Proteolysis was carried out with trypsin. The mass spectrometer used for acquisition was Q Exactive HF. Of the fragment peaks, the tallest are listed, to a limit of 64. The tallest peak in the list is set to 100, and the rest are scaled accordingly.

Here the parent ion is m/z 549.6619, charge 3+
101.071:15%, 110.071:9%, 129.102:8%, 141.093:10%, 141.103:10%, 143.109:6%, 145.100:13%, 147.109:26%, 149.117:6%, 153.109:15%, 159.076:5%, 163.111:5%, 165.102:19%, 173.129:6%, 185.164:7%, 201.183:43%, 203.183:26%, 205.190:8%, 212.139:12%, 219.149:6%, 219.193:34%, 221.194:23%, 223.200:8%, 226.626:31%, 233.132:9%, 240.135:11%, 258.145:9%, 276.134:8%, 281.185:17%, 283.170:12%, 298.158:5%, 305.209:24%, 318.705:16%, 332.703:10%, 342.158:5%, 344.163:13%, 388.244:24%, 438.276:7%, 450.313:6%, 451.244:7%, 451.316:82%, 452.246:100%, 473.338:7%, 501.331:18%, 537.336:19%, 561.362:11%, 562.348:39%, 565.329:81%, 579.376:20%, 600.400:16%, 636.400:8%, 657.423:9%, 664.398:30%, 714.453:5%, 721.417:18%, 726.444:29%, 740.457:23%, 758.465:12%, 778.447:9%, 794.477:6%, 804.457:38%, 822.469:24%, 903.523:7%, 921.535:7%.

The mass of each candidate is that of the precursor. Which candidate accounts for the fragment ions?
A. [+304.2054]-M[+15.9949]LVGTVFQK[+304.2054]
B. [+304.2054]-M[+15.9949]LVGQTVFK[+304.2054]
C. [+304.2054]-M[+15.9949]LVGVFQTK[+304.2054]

A
Looking at matched b and y ions, we get 9 for A, 5 for B and 5 for C.

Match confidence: 99%
Marked peaks: 101.07 imm. Q | 159.08 int(GT) | 240.14 int(VGT-H2O) | 258.15 int(VGT) | 276.13 int(FQ) | 305.21 tag ion | 451.32 y1 | 452.25 b1 | 501.33 b2-CH4SO | 537.34 a2 | 561.36 y2-H2O | 562.35 y2-NH3 | 565.33 b2 | 579.38 y2 | 600.40 b3-CH4SO | 636.40 a3 | 657.42 b4-CH4SO | 664.40 b3 | 721.42 b4 | 726.44 y3 | 758.47 b5-CH4SO | 794.48 a5 | 804.46 b5-H2O | 822.47 b5 | 903.52 b6-H2O | 921.54 b6